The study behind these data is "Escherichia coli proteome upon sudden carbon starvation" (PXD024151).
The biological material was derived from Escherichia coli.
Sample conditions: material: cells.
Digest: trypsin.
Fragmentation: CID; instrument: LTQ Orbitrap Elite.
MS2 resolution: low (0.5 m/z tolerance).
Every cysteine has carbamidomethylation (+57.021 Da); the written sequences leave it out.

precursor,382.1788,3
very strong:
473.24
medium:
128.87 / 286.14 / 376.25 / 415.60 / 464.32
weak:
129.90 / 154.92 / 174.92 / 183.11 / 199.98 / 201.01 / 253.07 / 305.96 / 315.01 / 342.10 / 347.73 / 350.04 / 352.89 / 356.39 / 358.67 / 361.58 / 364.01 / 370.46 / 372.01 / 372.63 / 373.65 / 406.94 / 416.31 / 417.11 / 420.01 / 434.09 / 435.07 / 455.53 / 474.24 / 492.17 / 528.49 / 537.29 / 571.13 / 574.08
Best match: AKDSGDHQMR, 99%
Formula: C44H73N17O17S | Monoisotopic mass: 1143.5091 Da | Error: +4.8 ppm
Annotation: y8^2+ = 473.24, y7^2+ = 415.60, precursor-H2O^3+ = 376.25, y4^2+ = 286.14, y3 = 434.09, y9^3+ = 358.67, b3 = 315.01, b2 = 199.98, y9^2+ = 537.29, y2 = 305.96, b6 = 574.08, y6^2+ = 372.01, y1 = 174.92, y4 = 571.13, b8^2+ = 420.01, y3 isotope = 435.07